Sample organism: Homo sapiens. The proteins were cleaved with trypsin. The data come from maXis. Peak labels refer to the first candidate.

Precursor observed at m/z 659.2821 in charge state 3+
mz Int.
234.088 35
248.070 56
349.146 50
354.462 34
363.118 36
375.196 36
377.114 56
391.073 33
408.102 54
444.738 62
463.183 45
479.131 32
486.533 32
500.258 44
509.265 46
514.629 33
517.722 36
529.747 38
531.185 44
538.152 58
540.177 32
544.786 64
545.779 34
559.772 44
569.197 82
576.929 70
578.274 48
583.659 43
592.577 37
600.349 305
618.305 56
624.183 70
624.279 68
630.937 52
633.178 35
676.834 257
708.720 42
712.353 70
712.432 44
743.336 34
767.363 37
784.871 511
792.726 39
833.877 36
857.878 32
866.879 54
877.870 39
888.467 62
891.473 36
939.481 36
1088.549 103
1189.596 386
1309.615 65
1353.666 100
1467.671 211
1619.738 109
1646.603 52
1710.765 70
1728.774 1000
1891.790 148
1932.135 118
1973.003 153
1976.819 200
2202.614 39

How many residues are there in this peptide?
Its length is 16 residues.

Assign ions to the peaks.
b2 (248.070), C(cam)TD internal (377.114), b3 (408.102), y7^2 (444.738), y8-H2O^2 (500.258), y8^2 (509.265), C(cam)TDY internal (540.177), y9^2 (544.786), y14^3 (576.929), y5 (600.349), b5 (624.183), y11^2 (676.834), y13^2 (784.871), y7 (888.467), y9 (1088.549), y10 (1189.596), y12 (1467.671), y14-H2O (1710.765), y14 (1728.774)

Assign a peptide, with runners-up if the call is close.
SC(cam)C(cam)TDYTAEC(cam)KPQVTR 99%